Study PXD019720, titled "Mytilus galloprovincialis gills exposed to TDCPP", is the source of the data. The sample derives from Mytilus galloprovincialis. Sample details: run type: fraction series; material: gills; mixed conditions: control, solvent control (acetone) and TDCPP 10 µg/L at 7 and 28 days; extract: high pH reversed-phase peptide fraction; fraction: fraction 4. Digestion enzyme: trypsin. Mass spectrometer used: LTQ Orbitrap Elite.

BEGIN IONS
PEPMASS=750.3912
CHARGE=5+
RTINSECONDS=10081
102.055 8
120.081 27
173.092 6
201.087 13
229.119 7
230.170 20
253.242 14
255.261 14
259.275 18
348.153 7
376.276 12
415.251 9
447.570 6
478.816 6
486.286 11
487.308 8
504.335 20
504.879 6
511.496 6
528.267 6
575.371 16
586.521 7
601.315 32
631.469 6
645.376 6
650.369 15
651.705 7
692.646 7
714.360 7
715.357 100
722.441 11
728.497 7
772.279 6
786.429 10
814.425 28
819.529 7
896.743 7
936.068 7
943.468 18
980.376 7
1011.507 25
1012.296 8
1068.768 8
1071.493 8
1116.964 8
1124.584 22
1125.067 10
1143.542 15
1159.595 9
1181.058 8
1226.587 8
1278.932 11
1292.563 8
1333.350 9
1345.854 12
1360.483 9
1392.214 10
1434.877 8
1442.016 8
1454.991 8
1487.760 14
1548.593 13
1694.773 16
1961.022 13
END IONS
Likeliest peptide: (+229.16)-ANADNVEAEFVVESAEK(+229.16)PGHAIC(+57.02)EFAQK(+229.16), 90%
Modifications: a TMT 6/10/11-plex tag on the N-terminus, a TMT 6/10/11-plex tag on K17, carbamidomethylation on C23 and a TMT 6/10/11-plex tag on K28
Elemental formula: C156[13C]12H262N39[15N]3O52S
Calculated monoisotopic mass: 3746.9183 Da
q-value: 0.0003
Protein: UspA domain-containing protein (MGAL_10B072729, A0A8B6GM25)
Location: 74-101
Protein's organism: Mytilus galloprovincialis
Neutral mass: 3746.920 Da
Residues whose order the peaks leave open: A1-N2, A8-E9, F10-I22, C23-E24
Assignments:
m/z 102.055: immonium E
m/z 120.081: immonium F
m/z 173.092: internal EA-CO
m/z 201.087: internal EA
m/z 229.119: internal VE
m/z 230.170: whole tag
m/z 348.153: internal AEF
m/z 376.276: y1
m/z 415.251: b2
m/z 486.286: b3
m/z 487.308: y2-NH3
m/z 504.335: y2
m/z 575.371: y3
m/z 601.315: b4
m/z 645.376: internal SAEK(+229.16)
m/z 715.357: b5
m/z 722.441: y4
m/z 786.429: a6
m/z 814.425: b6
m/z 943.468: b7
m/z 1011.507: y6
m/z 1143.542: b9